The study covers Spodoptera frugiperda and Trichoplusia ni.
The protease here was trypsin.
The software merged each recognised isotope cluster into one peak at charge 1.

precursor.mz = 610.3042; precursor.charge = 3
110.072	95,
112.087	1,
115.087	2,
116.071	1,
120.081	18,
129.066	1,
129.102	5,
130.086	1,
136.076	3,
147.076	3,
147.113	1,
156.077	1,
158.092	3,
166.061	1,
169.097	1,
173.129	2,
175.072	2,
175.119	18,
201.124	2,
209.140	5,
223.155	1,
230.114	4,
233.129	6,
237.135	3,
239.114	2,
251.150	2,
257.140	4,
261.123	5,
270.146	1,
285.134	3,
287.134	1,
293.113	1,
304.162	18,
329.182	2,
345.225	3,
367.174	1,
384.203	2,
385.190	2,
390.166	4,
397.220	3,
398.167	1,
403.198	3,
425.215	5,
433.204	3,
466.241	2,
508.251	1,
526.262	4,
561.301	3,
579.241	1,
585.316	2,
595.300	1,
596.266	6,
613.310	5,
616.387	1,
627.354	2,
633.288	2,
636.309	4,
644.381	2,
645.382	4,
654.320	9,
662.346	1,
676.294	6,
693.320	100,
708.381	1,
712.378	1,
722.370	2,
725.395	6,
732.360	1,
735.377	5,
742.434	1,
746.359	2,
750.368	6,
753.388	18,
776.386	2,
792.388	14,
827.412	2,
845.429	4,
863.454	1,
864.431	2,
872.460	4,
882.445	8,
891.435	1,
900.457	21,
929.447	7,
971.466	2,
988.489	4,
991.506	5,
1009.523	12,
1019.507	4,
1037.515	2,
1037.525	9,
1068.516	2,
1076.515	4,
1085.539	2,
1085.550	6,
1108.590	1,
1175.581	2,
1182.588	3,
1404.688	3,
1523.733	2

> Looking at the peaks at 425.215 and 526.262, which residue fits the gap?
The residue matching the gap of 101.047 is threonine (T), residue mass 101.048.

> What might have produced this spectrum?
1. SSLHTQVFHVPYEER | very strong, 99%

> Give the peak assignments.
110.072 imm H, 112.087 imm R-NH3, 120.081 imm F, 136.076 imm Y, 147.076 a2, 158.092 y1-NH3, 173.129 SL-CO internal, 175.072 b2, 175.119 y1, 201.124 SL internal, 209.140 HV-CO internal, 223.155 LH-CO internal, 230.114 TQ internal, 233.129 PY-CO internal, 237.135 HV internal, 239.114 HT internal, 251.150 LH internal, 257.140 FH-CO internal, 261.123 PY internal, 270.146 b3-H2O, 285.134 FH internal, 287.134 y2-NH3, 293.113 YE internal, 304.162 y2, 329.182 TQV internal, 367.174 HTQ internal, 384.203 VFH internal, 390.166 PYE internal, 397.220 a4, 425.215 b4, 433.204 y3, 466.241 HTQV internal, 508.251 b5-H2O, 526.262 b5, 579.241 y4-NH3, 596.266 y4, 636.309 b6-H2O, 654.320 b6, 676.294 y5-NH3, 693.320 y5, 725.395 a7, 735.377 b7-H2O, 753.388 b7, 792.388 y6, 872.460 a8, 882.445 b8-H2O, 900.457 b8, 929.447 y7, 1009.523 a9, 1019.507 b9-H2O, 1037.515 b9, 1076.515 y8, 1175.581 y9, 1404.688 y11, 1523.733 y12-H2O

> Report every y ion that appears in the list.
y1, y2, y3, y4, y5, y6, y7, y8, y9 and y11.